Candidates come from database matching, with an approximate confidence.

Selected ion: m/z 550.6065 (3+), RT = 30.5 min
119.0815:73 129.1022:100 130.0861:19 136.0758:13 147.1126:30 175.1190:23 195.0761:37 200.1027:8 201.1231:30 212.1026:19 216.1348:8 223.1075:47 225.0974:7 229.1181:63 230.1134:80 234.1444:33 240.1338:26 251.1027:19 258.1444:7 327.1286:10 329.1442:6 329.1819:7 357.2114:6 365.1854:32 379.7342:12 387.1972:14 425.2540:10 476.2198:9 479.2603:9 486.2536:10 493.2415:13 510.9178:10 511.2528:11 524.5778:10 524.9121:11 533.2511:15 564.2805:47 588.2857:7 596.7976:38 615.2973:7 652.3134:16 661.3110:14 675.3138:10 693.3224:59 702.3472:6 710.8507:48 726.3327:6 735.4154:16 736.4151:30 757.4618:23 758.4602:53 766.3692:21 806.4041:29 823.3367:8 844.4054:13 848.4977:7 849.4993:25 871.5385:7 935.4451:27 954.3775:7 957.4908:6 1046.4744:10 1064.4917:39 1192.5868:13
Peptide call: TQVEKEELEAQMSK [0.99]
PTMs: none
Formula: C68H116N18O27S
Intensity explained: 62%
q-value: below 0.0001
Ions assigned:
- y1-H2O, 129.1022
- y1-NH3, 130.0861
- y1, 147.1126
- internal AQ, 200.1027
- internal VE-CO, 201.1231
- b2-H2O, 212.1026
- y2-H2O, 216.1348
- internal VE, 229.1181
- b2, 230.1134
- y2, 234.1444
- internal EK-H2O, 240.1338
- internal EK, 258.1444
- internal EAQ, 329.1442
- b3, 329.1819
- internal VEK, 357.2114
- y3, 365.1854
- y4-NH3, 476.2198
- internal VEKE, 486.2536
- y4, 493.2415
- y5, 564.2805
- y10-NH3²⁺, 588.2857
- y10²⁺, 596.7976
- y11-H2O²⁺, 652.3134
- y6-H2O, 675.3138
- y6, 693.3224
- y12²⁺, 710.8507
- y13-NH3²⁺, 766.3692
- y7, 806.4041
- b7, 844.4054
- y8, 935.4451
- b8, 957.4908
- y9-H2O, 1046.4744
- y9, 1064.4917
- y10, 1192.5868

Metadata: This one is from Maribacter sp. MAR_2009_72. Conditions of this sample: strain: MAR_2009_72 (DSM 29384); material: cells; medium: HaHa_100V with 0.3 g/L casamino acids; treatment: galactose; dose: 2 g/L; time: harvest at OD600 0.25. Proteins were subjected to digestion with trypsin. The mass spectrometer used was Q Exactive HF, with HCD as the fragmentation method.